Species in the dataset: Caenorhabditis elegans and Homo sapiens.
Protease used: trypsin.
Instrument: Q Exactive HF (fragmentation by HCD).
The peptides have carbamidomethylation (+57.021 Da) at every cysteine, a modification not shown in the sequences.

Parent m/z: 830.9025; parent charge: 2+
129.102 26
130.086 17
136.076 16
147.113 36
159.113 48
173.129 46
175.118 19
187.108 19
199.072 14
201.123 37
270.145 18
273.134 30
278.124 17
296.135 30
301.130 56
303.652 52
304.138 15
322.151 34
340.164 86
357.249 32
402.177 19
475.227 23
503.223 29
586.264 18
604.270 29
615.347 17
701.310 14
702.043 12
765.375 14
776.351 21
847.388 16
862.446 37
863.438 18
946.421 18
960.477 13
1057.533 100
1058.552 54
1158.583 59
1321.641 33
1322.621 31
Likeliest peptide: TTHYTPLACGSN(deam)PLK
Conf.: tentative
Runners-up: none in contention
Precursor neutral mass: 1659.790 Da
Peaks accounted for:
147.113  y1 +K
357.249  y3 +PL
776.351  y7
847.388  y8 +A
960.477  y9 +L
1057.533  y10 +P
1158.583  y11 +T
1321.641  y12 +Y
340.164  b3 +TTH
503.223  b4 +Y
604.270  b5 +T
701.310  b13^2
129.102  y1-H2O
130.086  y1-NH3
322.151  b3-H2O
586.264  b5-H2O
475.227  a4
273.134  internal HY-CO
301.130  internal HY
402.177  internal THY
136.076  Imm-Y